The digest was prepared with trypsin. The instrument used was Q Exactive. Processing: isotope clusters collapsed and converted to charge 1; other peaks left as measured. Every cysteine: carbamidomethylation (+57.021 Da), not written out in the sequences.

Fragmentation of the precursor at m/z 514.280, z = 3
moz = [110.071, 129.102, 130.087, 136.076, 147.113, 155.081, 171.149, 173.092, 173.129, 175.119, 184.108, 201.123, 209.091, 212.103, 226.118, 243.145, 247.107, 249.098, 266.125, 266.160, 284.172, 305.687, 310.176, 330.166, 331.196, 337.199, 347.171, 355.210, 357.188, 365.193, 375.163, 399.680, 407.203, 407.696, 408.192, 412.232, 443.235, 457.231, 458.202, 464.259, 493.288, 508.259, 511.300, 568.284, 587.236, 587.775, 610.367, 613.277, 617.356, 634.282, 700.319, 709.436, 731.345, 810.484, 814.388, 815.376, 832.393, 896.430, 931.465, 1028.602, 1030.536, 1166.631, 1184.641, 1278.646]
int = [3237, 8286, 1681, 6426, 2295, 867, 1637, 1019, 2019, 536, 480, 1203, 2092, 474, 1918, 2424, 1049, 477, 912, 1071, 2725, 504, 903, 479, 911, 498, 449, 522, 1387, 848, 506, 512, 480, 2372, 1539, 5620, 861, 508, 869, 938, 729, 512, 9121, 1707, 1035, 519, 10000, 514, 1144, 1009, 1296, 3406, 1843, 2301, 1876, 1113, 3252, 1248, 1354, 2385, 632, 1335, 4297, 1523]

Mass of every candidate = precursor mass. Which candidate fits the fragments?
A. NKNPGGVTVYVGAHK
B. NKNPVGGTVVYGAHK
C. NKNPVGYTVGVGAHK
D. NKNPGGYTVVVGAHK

It is D, NKNPGGYTVVVGAHK. b and y ions that find a matching peak: 10 for A, 7 for B, 9 for C and 17 for D.

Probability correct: 99%
Matched peaks: 610.367 -> y6, 511.300 -> y5, 129.102 -> y1-H2O, 136.076 -> immonium Y, 412.232 -> y4, 1184.641 -> y12, 709.436 -> y7, 832.393 -> b8, 110.071 -> immonium H, 284.172 -> y2, 243.145 -> b2, 407.696 -> b8-H2O++, 810.484 -> y8, 147.113 -> y1, 173.129 -> TV-CO internal, 226.118 -> b2-NH3, 814.388 -> b8-H2O, 731.345 -> b7, 568.284 -> b6, 130.087 -> y1-NH3, 408.192 -> b8-NH3++, 357.188 -> b3, 931.465 -> b9, 1166.631 -> y12-H2O, 201.123 -> TV internal, 815.376 -> b8-NH3, 266.160 -> y2-H2O, 266.125 -> GAH internal, 155.081 -> PG internal, 365.193 -> VGAH internal, 1030.536 -> b10, 355.210 -> y3, 457.231 -> b9-H2O++, 305.687 -> y6++, 337.199 -> y3-H2O, 184.108 -> NP-CO internal, 212.103 -> NP internal